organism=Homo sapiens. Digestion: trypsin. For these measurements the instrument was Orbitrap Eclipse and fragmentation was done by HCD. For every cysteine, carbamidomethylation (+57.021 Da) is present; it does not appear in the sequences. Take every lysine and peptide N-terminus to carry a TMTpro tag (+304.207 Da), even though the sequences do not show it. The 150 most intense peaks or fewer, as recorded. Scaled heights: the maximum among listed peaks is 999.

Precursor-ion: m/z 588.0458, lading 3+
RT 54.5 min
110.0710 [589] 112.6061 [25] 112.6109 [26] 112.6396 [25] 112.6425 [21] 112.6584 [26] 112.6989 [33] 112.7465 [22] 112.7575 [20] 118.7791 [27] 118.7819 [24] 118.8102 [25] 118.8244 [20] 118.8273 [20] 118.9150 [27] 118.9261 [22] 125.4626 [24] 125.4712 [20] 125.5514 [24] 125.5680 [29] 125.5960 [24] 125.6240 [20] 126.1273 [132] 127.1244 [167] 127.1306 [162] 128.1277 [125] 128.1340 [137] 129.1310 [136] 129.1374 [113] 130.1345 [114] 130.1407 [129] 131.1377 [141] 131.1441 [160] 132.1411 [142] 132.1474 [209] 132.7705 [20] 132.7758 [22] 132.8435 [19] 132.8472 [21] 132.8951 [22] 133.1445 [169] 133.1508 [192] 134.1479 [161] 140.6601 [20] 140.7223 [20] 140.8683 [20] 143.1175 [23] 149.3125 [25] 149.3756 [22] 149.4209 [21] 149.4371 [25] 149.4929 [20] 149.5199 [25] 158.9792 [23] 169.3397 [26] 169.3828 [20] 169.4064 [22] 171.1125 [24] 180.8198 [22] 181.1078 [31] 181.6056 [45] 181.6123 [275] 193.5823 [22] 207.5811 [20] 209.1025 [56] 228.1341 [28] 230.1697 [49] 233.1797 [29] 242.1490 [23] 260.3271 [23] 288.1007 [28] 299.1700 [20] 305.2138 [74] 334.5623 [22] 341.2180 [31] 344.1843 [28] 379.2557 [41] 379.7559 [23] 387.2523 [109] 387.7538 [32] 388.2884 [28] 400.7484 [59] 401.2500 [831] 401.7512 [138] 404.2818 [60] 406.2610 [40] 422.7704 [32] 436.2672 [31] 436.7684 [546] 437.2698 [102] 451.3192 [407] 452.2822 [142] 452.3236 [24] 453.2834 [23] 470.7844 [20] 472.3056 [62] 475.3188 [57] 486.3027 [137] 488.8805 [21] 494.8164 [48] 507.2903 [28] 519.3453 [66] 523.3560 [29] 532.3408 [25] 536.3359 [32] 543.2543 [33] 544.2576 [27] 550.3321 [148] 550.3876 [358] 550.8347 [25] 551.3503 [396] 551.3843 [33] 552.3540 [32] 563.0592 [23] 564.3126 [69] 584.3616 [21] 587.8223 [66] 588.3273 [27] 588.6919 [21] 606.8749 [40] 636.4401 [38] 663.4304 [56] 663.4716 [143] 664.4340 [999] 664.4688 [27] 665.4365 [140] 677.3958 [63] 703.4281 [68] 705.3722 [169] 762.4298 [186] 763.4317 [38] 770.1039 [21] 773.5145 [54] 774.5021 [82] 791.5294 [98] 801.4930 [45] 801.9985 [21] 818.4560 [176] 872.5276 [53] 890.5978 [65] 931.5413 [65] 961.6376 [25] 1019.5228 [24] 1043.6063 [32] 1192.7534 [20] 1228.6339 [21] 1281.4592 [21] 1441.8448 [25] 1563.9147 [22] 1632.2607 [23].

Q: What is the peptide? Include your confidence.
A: FVLHAVQLVK - 99%

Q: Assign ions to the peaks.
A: y1 (451.3192) | y2 (550.3876) | y3 (663.4716) | y4 (791.5294) | y5 (890.5978) | y6 (961.6376) | b1 (452.2822) | b2 (551.3503) | b3 (664.4340) | b4 (801.4930) | b4^2 (401.2500) | b5 (872.5276) | b5^2 (436.7684) | b6^2 (486.3027) | b7^2 (550.3321) | b8^2 (606.8749) | y4-H2O (773.5145) | y4-NH3 (774.5021) | a2 (523.3560) | a3 (636.4401) | int(AV-CO) (143.1175) | int(AV) (171.1125) | int(HA-CO) (181.1078) | int(HA) (209.1025) | int(VQ) (228.1341) | int(QL) (242.1490) | int(AVQ) (299.1700) | int(VQL) (341.2180) | imm(H) (110.0710) | cleaved tag (305.2138) | reporter ion (126.1273) | reporter ion (127.1244) | reporter ion (127.1306) | reporter ion (128.1277) | reporter ion (128.1340) | reporter ion (129.1310) | reporter ion (129.1374) | reporter ion (130.1345) | reporter ion (130.1407) | reporter ion (131.1377) | reporter ion (131.1441) | reporter ion (132.1411) | reporter ion (132.1474) | reporter ion (133.1445) | reporter ion (133.1508) | reporter ion (134.1479) | b4^2 isotope (401.7512) | b5^2 isotope (437.2698) | y1 isotope (452.3236) | b1 isotope (453.2834) | b7^2 isotope (550.8347) | b2 isotope (552.3540) | y3 isotope (664.4688) | b3 isotope (665.4365)

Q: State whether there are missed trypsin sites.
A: Zero.

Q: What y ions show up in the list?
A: y1, y2, y3, y4, y5 and y6.

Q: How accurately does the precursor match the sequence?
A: Using the theoretical m/z of 588.0460, one obtains an error of -0.4 ppm.

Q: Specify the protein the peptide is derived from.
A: Tripeptidyl-peptidase 2 (TPP2, P29144), residues 688 to 697.